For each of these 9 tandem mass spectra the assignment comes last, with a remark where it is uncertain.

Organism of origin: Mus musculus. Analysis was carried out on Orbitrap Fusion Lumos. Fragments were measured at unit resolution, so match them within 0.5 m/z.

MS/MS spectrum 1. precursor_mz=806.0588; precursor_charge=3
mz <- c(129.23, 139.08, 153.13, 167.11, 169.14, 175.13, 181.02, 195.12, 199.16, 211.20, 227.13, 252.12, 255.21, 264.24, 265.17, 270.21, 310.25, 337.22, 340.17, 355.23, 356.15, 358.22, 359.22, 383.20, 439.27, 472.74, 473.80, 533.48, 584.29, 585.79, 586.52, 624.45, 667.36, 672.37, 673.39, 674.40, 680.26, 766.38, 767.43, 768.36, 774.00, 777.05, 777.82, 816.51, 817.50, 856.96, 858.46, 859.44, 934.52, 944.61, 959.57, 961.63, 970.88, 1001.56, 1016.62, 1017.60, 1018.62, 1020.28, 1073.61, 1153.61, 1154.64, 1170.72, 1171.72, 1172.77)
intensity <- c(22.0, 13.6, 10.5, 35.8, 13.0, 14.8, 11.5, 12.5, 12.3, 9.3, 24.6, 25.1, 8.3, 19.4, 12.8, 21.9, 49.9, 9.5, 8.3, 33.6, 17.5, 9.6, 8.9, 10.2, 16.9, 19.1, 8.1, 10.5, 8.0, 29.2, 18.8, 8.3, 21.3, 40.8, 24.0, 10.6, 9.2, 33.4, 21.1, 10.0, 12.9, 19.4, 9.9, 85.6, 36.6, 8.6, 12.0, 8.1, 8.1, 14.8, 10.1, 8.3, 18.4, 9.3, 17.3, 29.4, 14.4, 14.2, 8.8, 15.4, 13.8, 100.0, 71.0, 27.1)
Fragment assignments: y1 = 175.13; y3(2+) = 167.11; y5 = 533.48; y8 = 816.51; y9 = 944.61; y10 = 1073.61; y11 = 1170.72; y11(2+) = 585.79; y15(2+) = 777.05; b12(2+) = 672.37; b2-H3PO4 = 181.02; b3-H3PO4 = 310.25; b4-H3PO4 = 439.27; b6-H3PO4 = 667.36; b7-H3PO4 = 766.38; b9-H3PO4 = 934.52; b7-H3PO4 13C = 767.43; y8 13C = 817.50; y11 13C = 1171.72
Ranking: {"T[+79.9663]PEEIDVPATIPEKPGELSASR": "moderate", "TPEEIDVPAT[+79.9663]IPEKPGELSASR": "very low"}
The fragments leave the site open.

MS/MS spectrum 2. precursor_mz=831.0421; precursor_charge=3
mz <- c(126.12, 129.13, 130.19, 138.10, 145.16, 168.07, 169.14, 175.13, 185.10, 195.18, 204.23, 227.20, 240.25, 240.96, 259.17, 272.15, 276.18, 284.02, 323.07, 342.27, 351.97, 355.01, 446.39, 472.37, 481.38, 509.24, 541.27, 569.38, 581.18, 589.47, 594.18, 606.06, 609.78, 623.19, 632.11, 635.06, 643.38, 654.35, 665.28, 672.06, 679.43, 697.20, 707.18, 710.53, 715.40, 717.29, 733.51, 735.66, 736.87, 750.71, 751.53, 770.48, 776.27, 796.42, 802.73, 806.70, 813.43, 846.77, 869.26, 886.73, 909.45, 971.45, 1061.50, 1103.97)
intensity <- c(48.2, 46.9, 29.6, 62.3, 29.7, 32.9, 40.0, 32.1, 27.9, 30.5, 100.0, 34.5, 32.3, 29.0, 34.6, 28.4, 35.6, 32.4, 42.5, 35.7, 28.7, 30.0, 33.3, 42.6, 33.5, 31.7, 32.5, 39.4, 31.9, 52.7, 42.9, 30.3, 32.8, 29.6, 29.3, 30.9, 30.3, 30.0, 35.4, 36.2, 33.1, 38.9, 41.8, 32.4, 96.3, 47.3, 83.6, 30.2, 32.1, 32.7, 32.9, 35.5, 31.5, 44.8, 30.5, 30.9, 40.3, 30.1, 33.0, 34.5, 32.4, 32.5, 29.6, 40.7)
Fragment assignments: nothing assigned
Ranking: unassigned

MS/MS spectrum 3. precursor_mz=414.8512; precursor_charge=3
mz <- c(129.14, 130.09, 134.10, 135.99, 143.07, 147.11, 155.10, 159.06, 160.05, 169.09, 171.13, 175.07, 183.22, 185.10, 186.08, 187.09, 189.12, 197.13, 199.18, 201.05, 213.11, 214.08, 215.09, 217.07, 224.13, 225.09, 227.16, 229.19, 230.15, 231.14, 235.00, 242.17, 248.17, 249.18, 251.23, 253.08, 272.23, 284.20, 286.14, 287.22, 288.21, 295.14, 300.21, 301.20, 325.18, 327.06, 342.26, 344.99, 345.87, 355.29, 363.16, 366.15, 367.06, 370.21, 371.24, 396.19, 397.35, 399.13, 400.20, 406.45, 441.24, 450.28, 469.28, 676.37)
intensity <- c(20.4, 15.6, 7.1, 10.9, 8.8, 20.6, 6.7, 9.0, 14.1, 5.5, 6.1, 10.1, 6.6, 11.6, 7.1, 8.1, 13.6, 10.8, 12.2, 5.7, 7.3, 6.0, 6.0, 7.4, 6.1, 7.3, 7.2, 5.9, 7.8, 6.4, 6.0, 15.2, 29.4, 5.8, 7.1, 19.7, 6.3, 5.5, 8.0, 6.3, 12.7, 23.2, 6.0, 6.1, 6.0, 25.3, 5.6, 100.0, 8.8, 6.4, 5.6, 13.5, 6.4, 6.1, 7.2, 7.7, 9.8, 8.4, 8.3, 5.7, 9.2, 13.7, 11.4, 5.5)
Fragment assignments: y1 = 147.11; y2 = 248.17; y3 = 363.16; y4 = 450.28; y6 = 676.37; b6(2+) = 397.35; y1-H2O = 129.14; y2-H2O = 230.15; b2-H3PO4 = 217.07; b4-H3PO4 = 469.28
Ranking: {"S[+79.9663]FDHLISDTK": "high"}

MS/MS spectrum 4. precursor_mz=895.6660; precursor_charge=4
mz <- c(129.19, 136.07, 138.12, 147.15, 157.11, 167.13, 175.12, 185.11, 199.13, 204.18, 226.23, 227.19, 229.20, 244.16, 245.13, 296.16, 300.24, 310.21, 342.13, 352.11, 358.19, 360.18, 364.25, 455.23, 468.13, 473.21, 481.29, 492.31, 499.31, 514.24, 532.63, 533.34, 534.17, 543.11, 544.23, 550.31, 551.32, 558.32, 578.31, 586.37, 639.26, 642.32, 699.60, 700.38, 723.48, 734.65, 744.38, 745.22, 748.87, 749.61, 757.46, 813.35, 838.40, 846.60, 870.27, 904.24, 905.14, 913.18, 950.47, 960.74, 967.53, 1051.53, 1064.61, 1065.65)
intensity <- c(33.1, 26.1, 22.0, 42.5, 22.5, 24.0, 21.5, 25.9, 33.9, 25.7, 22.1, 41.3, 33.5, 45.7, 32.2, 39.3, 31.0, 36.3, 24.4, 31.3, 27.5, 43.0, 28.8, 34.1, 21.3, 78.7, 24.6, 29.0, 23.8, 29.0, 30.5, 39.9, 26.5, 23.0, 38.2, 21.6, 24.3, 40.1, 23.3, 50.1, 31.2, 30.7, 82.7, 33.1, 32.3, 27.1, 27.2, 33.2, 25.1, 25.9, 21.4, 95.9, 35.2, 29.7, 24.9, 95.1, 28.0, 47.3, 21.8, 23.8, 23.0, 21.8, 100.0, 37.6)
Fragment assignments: nothing assigned
Ranking: unidentified

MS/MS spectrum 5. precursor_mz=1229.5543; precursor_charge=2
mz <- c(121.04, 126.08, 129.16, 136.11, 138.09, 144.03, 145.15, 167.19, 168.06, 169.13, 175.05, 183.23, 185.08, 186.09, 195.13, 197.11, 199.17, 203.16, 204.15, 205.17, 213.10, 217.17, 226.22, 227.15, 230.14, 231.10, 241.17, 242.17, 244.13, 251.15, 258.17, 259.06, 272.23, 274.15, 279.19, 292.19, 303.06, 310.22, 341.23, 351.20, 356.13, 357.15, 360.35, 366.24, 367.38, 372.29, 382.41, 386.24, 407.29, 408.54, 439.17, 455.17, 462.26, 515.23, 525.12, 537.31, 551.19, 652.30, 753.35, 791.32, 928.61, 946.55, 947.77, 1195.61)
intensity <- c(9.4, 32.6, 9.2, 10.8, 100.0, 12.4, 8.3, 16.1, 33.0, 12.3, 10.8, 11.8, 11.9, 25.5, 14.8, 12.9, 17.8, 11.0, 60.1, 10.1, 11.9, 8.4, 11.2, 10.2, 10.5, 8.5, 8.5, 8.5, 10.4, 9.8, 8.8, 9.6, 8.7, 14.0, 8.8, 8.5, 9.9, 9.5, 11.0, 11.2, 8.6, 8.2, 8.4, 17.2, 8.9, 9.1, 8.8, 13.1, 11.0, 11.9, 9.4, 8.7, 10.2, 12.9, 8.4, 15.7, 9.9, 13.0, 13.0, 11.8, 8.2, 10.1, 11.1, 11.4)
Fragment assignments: nothing assigned
Ranking: no reliable match

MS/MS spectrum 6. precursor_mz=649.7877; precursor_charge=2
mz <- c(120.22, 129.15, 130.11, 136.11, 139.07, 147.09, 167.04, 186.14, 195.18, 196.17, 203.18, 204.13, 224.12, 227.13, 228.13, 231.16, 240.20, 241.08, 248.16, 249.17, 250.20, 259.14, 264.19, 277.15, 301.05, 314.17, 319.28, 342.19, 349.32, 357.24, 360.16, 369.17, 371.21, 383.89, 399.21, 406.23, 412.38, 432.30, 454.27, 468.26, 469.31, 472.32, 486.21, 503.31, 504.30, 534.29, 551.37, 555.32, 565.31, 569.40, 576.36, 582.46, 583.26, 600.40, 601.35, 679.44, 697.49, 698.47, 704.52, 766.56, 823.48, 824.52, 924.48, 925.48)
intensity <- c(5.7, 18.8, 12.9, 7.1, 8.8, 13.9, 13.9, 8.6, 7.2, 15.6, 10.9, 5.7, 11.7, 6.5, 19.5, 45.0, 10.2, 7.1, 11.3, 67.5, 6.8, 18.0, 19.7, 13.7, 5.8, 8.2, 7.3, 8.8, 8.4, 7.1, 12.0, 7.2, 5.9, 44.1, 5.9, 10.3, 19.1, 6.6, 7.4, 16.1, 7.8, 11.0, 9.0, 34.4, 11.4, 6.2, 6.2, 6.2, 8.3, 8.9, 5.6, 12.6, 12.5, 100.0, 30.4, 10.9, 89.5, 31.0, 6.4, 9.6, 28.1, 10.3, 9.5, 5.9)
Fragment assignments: y1 = 147.09; y2 = 248.16; y3 = 319.28; y4 = 406.23; y5 = 503.31; y6 = 600.40; y7 = 697.49; y7(2+) = 349.32; b2 = 277.15; y1-H2O = 129.15; y2-NH3 = 231.16; y7-H2O = 679.44; y8-H3PO4(2+) = 383.89; y9-H3PO4 = 823.48; y9-H3PO4(2+) = 412.38; y10-H3PO4 = 924.48; y11-H2O(2+) = 576.36; b2-H2O = 259.14; b3-H2O = 360.16; a2 = 249.17; immonium F = 120.22; y7 13C = 698.47; y9-H3PO4 13C = 824.52; y10-H3PO4 13C = 925.48
Ranking: {"EFTGS[+79.9663]PPPSATK": "very high"}

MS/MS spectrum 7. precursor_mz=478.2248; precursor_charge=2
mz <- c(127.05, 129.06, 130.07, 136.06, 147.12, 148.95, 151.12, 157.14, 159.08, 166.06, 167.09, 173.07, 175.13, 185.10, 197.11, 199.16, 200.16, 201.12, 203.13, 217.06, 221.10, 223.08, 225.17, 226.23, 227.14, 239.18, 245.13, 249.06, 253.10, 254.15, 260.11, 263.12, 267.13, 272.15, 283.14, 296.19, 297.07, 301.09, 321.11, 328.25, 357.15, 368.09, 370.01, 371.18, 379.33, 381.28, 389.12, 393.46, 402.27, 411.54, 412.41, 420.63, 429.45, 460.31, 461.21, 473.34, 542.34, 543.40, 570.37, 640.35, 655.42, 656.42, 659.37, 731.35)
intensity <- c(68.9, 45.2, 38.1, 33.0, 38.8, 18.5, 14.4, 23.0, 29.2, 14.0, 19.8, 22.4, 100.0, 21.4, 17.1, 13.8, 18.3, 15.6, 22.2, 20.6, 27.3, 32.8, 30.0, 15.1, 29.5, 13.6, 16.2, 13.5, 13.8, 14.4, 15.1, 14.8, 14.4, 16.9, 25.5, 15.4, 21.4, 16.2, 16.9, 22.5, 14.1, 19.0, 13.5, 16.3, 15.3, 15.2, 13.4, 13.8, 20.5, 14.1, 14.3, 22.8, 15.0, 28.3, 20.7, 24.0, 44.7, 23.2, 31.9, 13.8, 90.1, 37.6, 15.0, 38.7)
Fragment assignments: y3 = 402.27; y4 = 473.34; y5 = 640.35; b2 = 203.13; y1-H2O = 157.14; y5-H3PO4 = 542.34; y6-H3PO4 = 655.42; b2-H2O = 185.10; b6-H3PO4 = 570.37; y1 or a2 = 175.13; precursor-H3PO4(2+) = 429.45; y6-H3PO4 13C = 656.42
Ranking: {"AMLS[+79.9663]ANIR": "very high"}

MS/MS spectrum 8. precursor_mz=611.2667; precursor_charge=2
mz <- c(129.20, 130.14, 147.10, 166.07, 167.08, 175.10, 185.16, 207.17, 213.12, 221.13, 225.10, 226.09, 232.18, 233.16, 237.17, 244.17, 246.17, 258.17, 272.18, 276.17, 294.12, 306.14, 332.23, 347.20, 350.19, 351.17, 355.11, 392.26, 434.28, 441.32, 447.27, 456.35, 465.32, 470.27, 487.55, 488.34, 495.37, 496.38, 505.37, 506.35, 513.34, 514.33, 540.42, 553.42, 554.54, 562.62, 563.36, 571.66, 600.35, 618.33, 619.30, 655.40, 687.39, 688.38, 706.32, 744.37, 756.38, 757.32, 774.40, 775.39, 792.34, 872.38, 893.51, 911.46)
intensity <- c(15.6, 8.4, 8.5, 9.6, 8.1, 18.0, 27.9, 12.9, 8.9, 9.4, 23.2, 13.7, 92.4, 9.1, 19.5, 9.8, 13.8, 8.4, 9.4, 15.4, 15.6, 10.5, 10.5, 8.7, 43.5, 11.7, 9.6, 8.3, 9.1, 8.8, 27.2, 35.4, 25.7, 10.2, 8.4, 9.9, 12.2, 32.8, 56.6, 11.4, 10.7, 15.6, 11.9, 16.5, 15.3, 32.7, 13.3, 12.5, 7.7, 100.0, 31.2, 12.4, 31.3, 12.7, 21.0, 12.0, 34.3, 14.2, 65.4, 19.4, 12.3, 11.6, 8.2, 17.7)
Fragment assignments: y1 = 175.10; y2 = 232.18; y3 = 347.20; y4 = 434.28; y6 = 618.33; y8 = 872.38; y9(2+) = 505.37; b2 = 213.12; b3 = 350.19; y6-H2O = 600.35; y7-H3PO4 = 687.39; y8-H3PO4 = 774.40; y9-H3PO4 = 911.46; y9-H3PO4(2+) = 456.35; b3-H2O = 332.23; a2 = 185.16; precursor-H3PO4(2+) = 562.62; b3 13C = 351.17; y6 13C = 619.30; y7-H3PO4 13C = 688.38; y8-H3PO4 13C = 775.39
Ranking: {"IVHSS[+79.9663]PSSDGR": "high", "IVHS[+79.9663]SPSSDGR": "very low"}
The fragments leave the site open.

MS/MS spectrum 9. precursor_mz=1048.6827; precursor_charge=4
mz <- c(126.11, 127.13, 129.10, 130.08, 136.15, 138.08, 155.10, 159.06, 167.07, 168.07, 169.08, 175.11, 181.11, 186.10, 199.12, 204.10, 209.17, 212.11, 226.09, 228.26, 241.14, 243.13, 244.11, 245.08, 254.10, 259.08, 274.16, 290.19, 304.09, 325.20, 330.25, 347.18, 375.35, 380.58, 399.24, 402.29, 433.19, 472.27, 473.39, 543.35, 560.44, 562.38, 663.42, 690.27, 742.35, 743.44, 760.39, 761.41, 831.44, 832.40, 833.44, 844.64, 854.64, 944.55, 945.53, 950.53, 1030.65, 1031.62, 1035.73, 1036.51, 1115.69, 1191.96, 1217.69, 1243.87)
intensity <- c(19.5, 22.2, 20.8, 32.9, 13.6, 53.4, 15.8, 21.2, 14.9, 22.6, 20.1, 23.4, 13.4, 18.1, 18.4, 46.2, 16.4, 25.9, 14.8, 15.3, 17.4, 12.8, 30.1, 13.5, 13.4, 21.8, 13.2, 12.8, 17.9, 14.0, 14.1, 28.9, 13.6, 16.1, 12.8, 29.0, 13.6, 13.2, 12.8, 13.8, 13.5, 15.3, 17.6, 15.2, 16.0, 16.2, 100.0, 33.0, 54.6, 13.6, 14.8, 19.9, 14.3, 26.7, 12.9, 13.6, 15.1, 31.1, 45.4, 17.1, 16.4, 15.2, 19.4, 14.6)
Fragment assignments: nothing assigned
Ranking: none found